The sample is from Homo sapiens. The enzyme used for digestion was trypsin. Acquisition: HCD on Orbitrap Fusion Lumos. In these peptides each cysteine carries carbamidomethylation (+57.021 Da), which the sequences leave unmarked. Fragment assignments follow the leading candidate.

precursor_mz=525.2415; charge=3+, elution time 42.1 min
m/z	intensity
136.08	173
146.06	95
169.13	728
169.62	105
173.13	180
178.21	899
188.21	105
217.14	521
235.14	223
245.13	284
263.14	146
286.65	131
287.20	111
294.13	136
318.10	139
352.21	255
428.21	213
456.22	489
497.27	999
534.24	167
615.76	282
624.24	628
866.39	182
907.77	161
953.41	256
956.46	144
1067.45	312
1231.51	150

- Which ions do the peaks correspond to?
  {"y(5)": 624.24, "y(6) +K(+114.04)": 866.39, "y(7) +S": 953.41, "y(8) +N": 1067.45, "y(8) 2+": 534.24, "y(9) 2+ +Y": 615.76, "b(2) +LM": 245.13, "a(2)": 217.14, "Y immonium": 136.08}

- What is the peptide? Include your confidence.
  {"LMVYNSK(+114.04)SDSCR": "confident"}

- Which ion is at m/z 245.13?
  The ion b(2) gives the peak at m/z 245.13; it corresponds to the first 2 residues (LM), charge 1+.

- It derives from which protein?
  Golgi reassembly-stacking protein 1 (GORASP1, Q9BQQ3), residues 163 to 174.

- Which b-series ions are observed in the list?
  b2.

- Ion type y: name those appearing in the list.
  y5, y6, y7, y8 and y9.